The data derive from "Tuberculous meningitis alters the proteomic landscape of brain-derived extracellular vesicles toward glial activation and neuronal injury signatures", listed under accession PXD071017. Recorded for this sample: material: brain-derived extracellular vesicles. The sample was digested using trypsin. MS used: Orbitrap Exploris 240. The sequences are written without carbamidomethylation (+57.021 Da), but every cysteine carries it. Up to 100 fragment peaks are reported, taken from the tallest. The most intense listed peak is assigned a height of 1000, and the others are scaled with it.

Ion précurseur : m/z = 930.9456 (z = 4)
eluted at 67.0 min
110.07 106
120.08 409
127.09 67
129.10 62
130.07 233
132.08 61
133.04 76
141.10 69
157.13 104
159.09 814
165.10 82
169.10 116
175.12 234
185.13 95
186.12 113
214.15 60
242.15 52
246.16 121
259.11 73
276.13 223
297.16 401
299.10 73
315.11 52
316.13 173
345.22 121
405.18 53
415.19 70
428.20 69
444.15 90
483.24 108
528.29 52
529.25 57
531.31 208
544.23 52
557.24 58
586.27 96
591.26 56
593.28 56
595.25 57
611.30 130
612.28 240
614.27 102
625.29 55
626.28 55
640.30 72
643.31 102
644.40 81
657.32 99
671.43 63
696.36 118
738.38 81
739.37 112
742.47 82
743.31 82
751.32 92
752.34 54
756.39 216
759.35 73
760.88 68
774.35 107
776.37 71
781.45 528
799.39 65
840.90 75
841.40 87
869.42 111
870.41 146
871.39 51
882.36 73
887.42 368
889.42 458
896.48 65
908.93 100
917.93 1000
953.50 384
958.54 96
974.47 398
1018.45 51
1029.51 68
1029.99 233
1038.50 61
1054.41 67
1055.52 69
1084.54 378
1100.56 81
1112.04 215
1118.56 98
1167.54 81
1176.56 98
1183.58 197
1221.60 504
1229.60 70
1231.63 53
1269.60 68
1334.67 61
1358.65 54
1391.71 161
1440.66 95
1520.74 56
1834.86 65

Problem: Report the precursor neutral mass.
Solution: The calculation (m/z − 1.00728) × 4 returns 3719.753 Da.

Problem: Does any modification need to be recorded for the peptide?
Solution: None.

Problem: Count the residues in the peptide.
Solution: It has 33 residues.

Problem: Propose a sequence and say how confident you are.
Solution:
* IAGTNAEVMPAQWEFQIGPCEGIHMGDHLWVAR | confident

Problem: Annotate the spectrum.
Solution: y_16(2+) = 917.93, W immonium = 159.09, y_6 = 781.45, y_10 = 1221.60, y_15(2+) = 889.42, F immonium = 120.08, PAQ internal = 297.16, y_17(2+) = 974.47, y_8 = 953.50, y_9 = 1084.54, b_9 = 887.42, y_16(3+) = 612.28, y_1 = 175.12, y_18-NH3(2+) = 1029.99, FQ internal = 276.13, b_8 = 756.39, y_19(2+) = 1112.04, y_4 = 531.31, b_12 = 1183.58, WE internal = 316.13, y_12 = 1391.71, b_9-NH3 = 870.41, y_10(2+) = 611.30, y_3 = 345.22, y_2 = 246.16, y_12(2+) = 696.36, PA internal = 169.10, b_8-NH3 = 739.37, b_9-H2O = 869.42, PAQW internal = 483.24, H immonium = 110.07, a_2 = 157.13, y_16-H2O(2+) = 908.93, b_7 = 657.32, y_20(2+) = 1176.56, b_2 = 185.13, y_14(2+) iso1 = 841.40, b_8-H2O = 738.38, y_20-H2O(2+) = 1167.54, C(cam) immonium = 133.04, y_14(2+) = 840.90, PAQWEF internal = 759.35, b_7-NH3 = 640.30, PA-CO internal = 141.10, MPAQ internal = 428.20, b_11 = 1055.52, y_18-H2O(2+) = 1029.51, y_21(2+) = 1269.60, y_13(2+) = 760.88, y_7 = 896.48, y_16 = 1834.86, y_18(2+) = 1038.50, y_11 = 1334.67, a_3 = 214.15, PCEGI internal = 557.24, QWEF internal = 591.26, y_15(3+) = 593.28, y_13 = 1520.74, EFQ internal = 405.18, b_3 = 242.15, GPC internal = 315.11